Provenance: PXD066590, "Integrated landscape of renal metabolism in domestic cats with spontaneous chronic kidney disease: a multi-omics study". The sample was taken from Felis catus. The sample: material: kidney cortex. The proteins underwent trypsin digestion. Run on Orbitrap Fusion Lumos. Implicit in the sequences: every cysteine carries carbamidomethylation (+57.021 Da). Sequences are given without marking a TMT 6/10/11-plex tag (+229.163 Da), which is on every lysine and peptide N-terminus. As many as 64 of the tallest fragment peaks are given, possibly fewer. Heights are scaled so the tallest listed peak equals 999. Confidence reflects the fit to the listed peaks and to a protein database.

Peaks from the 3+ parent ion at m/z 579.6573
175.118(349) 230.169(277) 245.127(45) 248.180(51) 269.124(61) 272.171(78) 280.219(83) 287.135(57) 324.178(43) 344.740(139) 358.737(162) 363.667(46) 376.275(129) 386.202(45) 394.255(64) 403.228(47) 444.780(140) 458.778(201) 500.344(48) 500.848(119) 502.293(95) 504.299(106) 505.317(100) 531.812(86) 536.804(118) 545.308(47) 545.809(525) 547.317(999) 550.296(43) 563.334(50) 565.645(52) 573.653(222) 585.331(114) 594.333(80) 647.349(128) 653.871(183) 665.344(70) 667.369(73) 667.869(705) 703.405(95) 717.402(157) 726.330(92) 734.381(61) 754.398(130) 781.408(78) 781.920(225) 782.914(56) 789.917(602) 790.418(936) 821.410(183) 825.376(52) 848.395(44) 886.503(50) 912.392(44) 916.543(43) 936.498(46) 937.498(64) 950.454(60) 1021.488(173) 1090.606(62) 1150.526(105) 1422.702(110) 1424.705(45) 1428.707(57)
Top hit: KEAESSPFVER
Certainty: high
PTMs: only the fixed ones
Formula: C71[13C]8H127N17[15N]2O24
Calculated monoisotopic mass: 1735.9510 Da
Precursor error: -0.6 ppm
Explained intensity: 46%
Protein's organism: Felis catus
Precursor neutral mass: 1735.950 Da
Residues the ladder does not order: none
Assignments: 175.12 y1, 230.17 whole tag, 245.13 int(PF), 287.14 y2-NH3, 324.18 y5++, 358.74 b2++, 386.20 y3-NH3, 394.26 b3++, 403.23 y3, 458.78 b4++, 502.29 b5++, 536.80 b6-H2O++, 545.81 b6++, 550.30 y4, 573.65 precursor-H2O+++, 585.33 b7-H2O++, 594.33 b7++, 647.35 y5, 667.87 b8++, 717.40 b9++, 734.38 y6, 781.92 b10++, 821.41 y7, 916.54 b4, 950.45 y8, 1021.49 y9, 1090.61 b6, 1150.53 y10